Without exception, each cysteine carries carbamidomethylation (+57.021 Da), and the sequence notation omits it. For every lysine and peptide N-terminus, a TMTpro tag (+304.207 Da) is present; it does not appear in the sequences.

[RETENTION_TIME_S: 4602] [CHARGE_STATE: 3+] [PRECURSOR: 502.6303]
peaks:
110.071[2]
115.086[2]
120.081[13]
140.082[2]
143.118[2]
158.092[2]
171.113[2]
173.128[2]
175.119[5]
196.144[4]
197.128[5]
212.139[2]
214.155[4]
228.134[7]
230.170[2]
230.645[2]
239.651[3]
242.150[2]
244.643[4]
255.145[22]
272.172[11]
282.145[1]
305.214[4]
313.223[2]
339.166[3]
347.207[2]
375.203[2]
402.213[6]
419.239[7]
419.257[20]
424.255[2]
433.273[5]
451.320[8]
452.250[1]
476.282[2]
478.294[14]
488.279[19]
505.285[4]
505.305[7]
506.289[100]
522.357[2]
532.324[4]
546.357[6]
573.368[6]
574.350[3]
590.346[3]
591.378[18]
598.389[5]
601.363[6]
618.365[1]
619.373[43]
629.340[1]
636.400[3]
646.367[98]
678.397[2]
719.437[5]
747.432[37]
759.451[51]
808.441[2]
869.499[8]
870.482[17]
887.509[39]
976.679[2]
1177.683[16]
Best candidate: NSIQIGGLFPR (confident)
PTMs: only the fixed ones
Molecular formula: C62[13C]7H113N17[15N]2O18
Precursor mass error: +0.3 ppm
Explained intensity: 82%
Cleavages seen: 9 of 10
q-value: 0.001
Identified fragments: {"imm. F": 120.081, "int(IG-CO)": 143.118, "y1-NH3": 158.092, "int(IG)": 171.113, "y1": 175.119, "int(IQ-CO)": 214.155, "int(IGG)": 228.134, "int(IQ)": 242.150, "y2-NH3": 255.145, "y2": 272.172, "cleaved tag": 305.214, "int(GGLF)": 375.203, "y3-NH3": 402.213, "y3": 419.239, "b1": 419.257, "a2": 478.294, "b2-H2O": 488.279, "b2": 506.289, "y4": 532.324, "a3": 591.378, "b3-H2O": 601.363, "b3": 619.373, "y6-NH3": 629.340, "y6": 646.367, "a4": 719.437, "b4": 747.432, "y7": 759.451, "y8-NH3": 870.482, "y8": 887.509}

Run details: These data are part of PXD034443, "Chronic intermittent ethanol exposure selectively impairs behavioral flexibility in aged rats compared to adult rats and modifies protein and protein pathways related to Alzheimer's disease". Sample species: Rattus norvegicus. Recorded for this sample: material: hippocampus; time: young adult (8 weeks old at start); tmt mix: ethanol gavage and water gavage rats; fraction: 14. Proteins were cut into peptides with trypsin. Spectrometer: Q Exactive HF.